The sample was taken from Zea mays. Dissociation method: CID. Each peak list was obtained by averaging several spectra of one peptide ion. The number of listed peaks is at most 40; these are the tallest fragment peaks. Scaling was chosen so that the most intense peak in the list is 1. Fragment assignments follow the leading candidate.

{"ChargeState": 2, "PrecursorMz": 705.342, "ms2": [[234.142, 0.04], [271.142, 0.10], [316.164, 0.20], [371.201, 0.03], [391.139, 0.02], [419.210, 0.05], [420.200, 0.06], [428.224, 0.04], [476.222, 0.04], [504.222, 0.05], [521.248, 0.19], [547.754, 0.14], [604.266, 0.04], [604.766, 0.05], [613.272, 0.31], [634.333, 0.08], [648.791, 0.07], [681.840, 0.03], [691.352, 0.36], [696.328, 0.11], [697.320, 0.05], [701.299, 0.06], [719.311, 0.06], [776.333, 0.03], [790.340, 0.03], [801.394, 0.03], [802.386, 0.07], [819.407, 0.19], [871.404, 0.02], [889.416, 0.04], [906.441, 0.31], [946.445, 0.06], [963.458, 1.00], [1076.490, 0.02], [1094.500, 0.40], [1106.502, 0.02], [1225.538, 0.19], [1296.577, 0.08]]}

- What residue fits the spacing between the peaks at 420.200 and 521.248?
  Measured gap 101.048 versus residue mass 101.048: a match to threonine (T).

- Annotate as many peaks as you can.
  y2 234.142 | y4 420.200 | y5 521.248 | y6 634.333 | y7 691.352 | y8 819.407 | y9 906.441 | y10 963.458 | y11 1094.500 | y11(2+) 547.754 | y12 1225.538 | y12(2+) 613.272 | y13 1296.577 | y13(2+) 648.791 | b3 316.164 | b5 504.222 | b7 719.311 | b8 776.333 | b9 889.416 | y8-H2O 801.394 | y8-NH3 802.386 | y10-NH3 946.445 | y11-H2O 1076.490 | y12-H2O(2+) 604.266 | y12-NH3(2+) 604.766 | b7-H2O 701.299 | b9-H2O 871.404 | a5 476.222 | precursor-H2O(2+) 696.328 | int AMMG 391.139

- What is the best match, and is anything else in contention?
  - IAMMGSQGLTDASK 0.99

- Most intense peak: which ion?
  For m/z 963.458, the assignment is y10: the last 10 residues (GSQGLTDASK), charge 1+.

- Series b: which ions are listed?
  b3, b5, b7, b8 and b9.